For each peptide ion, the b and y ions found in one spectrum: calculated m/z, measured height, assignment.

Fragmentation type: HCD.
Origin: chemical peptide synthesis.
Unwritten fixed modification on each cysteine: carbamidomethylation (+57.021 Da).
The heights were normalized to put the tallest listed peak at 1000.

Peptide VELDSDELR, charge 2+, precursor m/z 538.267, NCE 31
[
[175.119, 70] (y1)
[229.118, 770] (b2)
[288.203, 80] (y2)
[342.202, 30] (b3)
[367.669, 10] (y6²⁺)
[417.246, 80] (y3)
[424.211, 20] (y7²⁺)
[457.229, 20] (b4)
[532.273, 60] (y4)
[619.305, 320] (y5)
[734.332, 470] (y6)
[847.416, 1000] (y7)
[976.458, 210] (y8)
]

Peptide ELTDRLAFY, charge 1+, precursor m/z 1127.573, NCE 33
[
[243.134, 40] (b2)
[329.150, 40] (y2)
[344.182, 20] (b3)
[615.310, 340] (b5)
[669.372, 1000] (y5)
[728.394, 70] (b6)
[784.399, 80] (y6)
[799.431, 120] (b7)
[885.446, 50] (y7)
[946.499, 380] (b8)
[998.531, 300] (y8)
]

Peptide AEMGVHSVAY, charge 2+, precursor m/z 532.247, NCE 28
[
[182.081, 1000] (y1)
[201.087, 730] (b2)
[253.118, 520] (y2)
[332.127, 30] (b3)
[356.658, 20] (b7²⁺)
[389.149, 20] (b4)
[406.192, 30] (b8²⁺)
[432.208, 130] (y8²⁺)
[441.711, 30] (b9²⁺)
[488.217, 20] (b5)
[576.278, 120] (y5)
[625.276, 80] (b6)
[675.346, 30] (y6)
[712.308, 120] (b7)
[732.367, 250] (y7)
[811.377, 310] (b8)
[863.408, 580] (y8)
[882.414, 560] (b9)
[992.451, 30] (y9)
]

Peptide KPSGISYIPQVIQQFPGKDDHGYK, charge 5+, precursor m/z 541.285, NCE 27
[
[147.113, 30] (y1)
[242.150, 40] (b5²⁺)
[310.145, 20] (y5²⁺)
[339.498, 40] (y9³⁺)
[367.198, 50] (y3)
[370.208, 20] (b4)
[423.740, 20] (b8²⁺)
[460.217, 10] (y8²⁺)
[483.293, 30] (b5)
[504.257, 90] (y4)
[508.743, 430] (y9²⁺)
[511.588, 30] (y13³⁺)
[536.295, 10] (b10²⁺)
[544.611, 20] (y14³⁺)
[570.325, 90] (b6)
[582.278, 80] (y10²⁺)
[619.283, 10] (y5)
[619.648, 1000] (y16³⁺)
[642.372, 30] (b12²⁺)
[646.307, 40] (y11²⁺)
[657.343, 10] (y17³⁺)
[706.401, 10] (b13²⁺)
[710.336, 70] (y12²⁺)
[733.388, 680] (b7)
[766.878, 100] (y13²⁺)
[816.412, 170] (y14²⁺)
[846.472, 260] (b8)
[880.442, 40] (y15²⁺)
[919.427, 20] (y8)
[1016.480, 90] (y9)
[1163.548, 10] (y10)
]

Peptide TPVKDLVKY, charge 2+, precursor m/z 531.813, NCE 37
[
[182.081, 690] (y1)
[199.108, 510] (b2)
[298.176, 350] (b3)
[310.176, 1000] (y2)
[327.695, 20] (b6²⁺)
[383.229, 30] (y6²⁺)
[409.245, 100] (y3)
[426.271, 130] (b4)
[432.763, 30] (y7²⁺)
[441.276, 70] (b8²⁺)
[481.289, 360] (y8²⁺)
[522.329, 80] (y4)
[541.298, 470] (b5)
[637.356, 200] (y5)
[654.382, 590] (b6)
[753.451, 420] (b7)
[765.451, 440] (y6)
[864.519, 240] (y7)
[961.572, 80] (y8)
]

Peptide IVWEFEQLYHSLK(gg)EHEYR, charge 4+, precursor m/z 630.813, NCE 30
[
[175.119, 30] (y1)
[213.160, 380] (b2)
[302.646, 30] (y4²⁺)
[338.182, 160] (y2)
[399.239, 20] (b3)
[438.218, 20] (y9³⁺)
[467.225, 50] (y3)
[488.236, 40] (y6²⁺)
[544.778, 30] (y7²⁺)
[572.953, 40] (y12³⁺)
[588.294, 140] (y8²⁺)
[604.284, 110] (y4)
[615.967, 60] (y13³⁺)
[656.823, 270] (y9²⁺)
[664.990, 380] (y14³⁺)
[708.004, 220] (y15³⁺)
[733.326, 90] (y5)
[738.355, 260] (y10²⁺)
[770.031, 450] (y16³⁺)
[794.897, 190] (y11²⁺)
[803.054, 40] (y17³⁺)
[858.926, 240] (y12²⁺)
[923.448, 310] (y13²⁺)
[975.464, 60] (y6)
[996.982, 1000] (y14²⁺)
[1061.503, 330] (y15²⁺)
[1175.580, 90] (y8)
]

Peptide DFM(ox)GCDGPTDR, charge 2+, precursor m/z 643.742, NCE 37
[
[175.119, 340] (y1)
[263.103, 120] (b2)
[290.146, 80] (y2)
[391.194, 30] (y3)
[410.138, 80] (b3)
[467.159, 10] (b4)
[488.246, 170] (y4)
[545.268, 1000] (y5)
[660.295, 250] (y6)
[820.325, 150] (y7)
[877.347, 600] (y8)
[1024.382, 40] (y9)
]

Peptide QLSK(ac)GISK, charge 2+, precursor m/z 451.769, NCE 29
[
[147.113, 290] (y1)
[234.145, 660] (y2)
[242.150, 70] (b2)
[287.682, 40] (y5²⁺)
[329.182, 50] (b3)
[331.198, 260] (y6²⁺)
[347.229, 70] (y3)
[387.740, 50] (y7²⁺)
[404.250, 760] (y4)
[574.356, 230] (y5)
[661.388, 1000] (y6)
[756.425, 40] (b7)
[774.472, 120] (y7)
]